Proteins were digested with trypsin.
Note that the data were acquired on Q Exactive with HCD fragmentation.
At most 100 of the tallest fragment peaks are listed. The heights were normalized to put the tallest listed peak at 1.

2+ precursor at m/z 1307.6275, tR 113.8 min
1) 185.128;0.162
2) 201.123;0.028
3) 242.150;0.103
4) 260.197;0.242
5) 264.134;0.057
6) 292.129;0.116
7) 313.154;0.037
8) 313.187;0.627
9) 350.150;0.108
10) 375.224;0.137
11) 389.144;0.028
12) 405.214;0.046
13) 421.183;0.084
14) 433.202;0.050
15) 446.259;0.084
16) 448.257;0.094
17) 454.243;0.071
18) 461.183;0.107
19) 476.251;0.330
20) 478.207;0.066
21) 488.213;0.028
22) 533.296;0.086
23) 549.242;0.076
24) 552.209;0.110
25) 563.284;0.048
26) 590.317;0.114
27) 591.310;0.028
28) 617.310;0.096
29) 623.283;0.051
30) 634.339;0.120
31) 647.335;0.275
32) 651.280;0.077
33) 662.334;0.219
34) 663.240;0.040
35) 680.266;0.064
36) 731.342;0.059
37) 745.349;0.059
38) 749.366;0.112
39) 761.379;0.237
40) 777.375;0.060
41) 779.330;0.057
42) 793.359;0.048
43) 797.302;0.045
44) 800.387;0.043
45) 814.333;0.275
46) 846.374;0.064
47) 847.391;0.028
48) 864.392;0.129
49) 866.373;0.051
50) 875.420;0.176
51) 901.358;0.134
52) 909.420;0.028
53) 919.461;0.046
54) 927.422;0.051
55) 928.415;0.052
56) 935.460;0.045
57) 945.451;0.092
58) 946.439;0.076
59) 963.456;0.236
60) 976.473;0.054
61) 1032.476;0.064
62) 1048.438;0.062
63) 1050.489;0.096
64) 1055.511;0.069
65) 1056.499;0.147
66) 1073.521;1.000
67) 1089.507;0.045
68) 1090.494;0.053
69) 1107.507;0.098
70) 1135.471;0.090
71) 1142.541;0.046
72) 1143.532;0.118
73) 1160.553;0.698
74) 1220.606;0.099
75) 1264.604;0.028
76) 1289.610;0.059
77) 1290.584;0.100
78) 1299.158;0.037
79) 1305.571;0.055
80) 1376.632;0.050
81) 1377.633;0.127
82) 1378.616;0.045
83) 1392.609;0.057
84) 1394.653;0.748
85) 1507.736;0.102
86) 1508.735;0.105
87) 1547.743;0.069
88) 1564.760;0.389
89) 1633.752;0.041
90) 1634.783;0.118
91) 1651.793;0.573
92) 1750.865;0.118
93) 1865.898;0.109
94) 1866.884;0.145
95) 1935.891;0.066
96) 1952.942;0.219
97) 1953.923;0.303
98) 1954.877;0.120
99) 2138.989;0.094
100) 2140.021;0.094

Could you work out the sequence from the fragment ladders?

Taking the precursor at m/z 1307.6275 with its charge of 2+, we get a neutral mass of 2613.240 Da.

y series, C-terminal end first, starting from the mass of water plus a proton (19.018):
y2 260.197: +241.179 = a gap that could be K + L/I
y3 375.224: +115.027 = D
y4 446.259: +71.035 = A
y5 533.296: +87.037 = S
y6 590.317: +57.021 = G
y7 647.335: +57.018 = G
y8 761.379: +114.044 = N
y9 875.420: +114.041 = N
y10 976.473: +101.053 = T
y11 1073.521: +97.048 = P
y12 1160.553: +87.032 = S
y14 1394.653: +234.100 = a gap that could be A + Y, or F + S, or H + P
y15 1507.736: +113.083 = L/I
y16 1564.760: +57.024 = G
y17 1651.793: +87.033 = S
y18 1750.865: +99.072 = V
y19 1865.898: +115.033 = D
y20 1952.942: +87.044 = S
What remains between the final y ion and the whole peptide (MH+)? 661.31 = a gap, left open

b ladder, read from the N-terminal end, beginning with a proton (1.007):
b2 185.128: +184.121 = a gap that could be A + L/I
b3 313.187: +128.059 = Q
b4 476.251: +163.064 = Y
b5 662.334: +186.083 = W
b6 749.366: +87.032 = S
b7 864.392: +115.026 = D
b8 963.456: +99.064 = V
b9 1050.489: +87.033 = S
b10 1107.507: +57.018 = G
b11 1220.606: +113.099 = L/I

Putting the steps together: <184.121>QYWSDVSGL<234.100>SPTNNGGSAD<241.179>. This is not a full sequence. Read L as L or I.

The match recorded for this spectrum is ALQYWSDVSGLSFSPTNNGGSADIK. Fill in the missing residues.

184.121: AL, 184.121 by calculation
234.100: SF, 234.100 by calculation
241.179: IK, 241.179 by calculation
The whole peptide comes to 2613.235 Da, against 2613.240 measured.

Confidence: secure, 99%
Assignments: 185.13: b2+, 201.12: internal LS, 242.15: internal LQ, 260.20: y2+, 264.13: internal QY-CO, 292.13: internal QY, 313.19: b3+, 350.15: internal YW, 375.22: y3+, 389.14: internal WSD, 405.21: internal LQY, 446.26: y4+, 448.26: a4+, 476.25: b4+, 478.21: internal QYW, 488.21: internal WSDV, 533.30: y5+, 552.21: internal YWSD, 590.32: y6+, 634.34: a5+, 647.34: y7+, 662.33: b5+, 731.34: b6-H2O+, 749.37: b6+, 761.38: y8+, 846.37: b7-H2O+, 864.39: b7+, 875.42: y9+, 935.46: a8+, 945.45: b8-H2O+, 946.44: b8-NH3+, 963.46: b8+, 976.47: y10+, 1032.48: b9-H2O+, 1050.49: b9+, 1055.51: y11-H2O+, 1056.50: y11-NH3+, 1073.52: y11+, 1089.51: b10-H2O+, 1090.49: b10-NH3+, 1107.51: b10+, 1142.54: y12-H2O+, 1143.53: y12-NH3+, 1160.55: y12+, 1220.61: b11+, 1289.61: b12-H2O+, 1290.58: b12-NH3+, 1376.63: y14-H2O+, 1377.63: y14-NH3+, 1394.65: y14+, 1507.74: y15+, 1508.74: y15+ isotope, 1547.74: y16-NH3+, 1564.76: y16+, 1634.78: y17-NH3+, 1651.79: y17+, 1750.87: y18+, 1865.90: y19+, 1935.89: y20-NH3+, 1952.94: y20+, 2138.99: y21+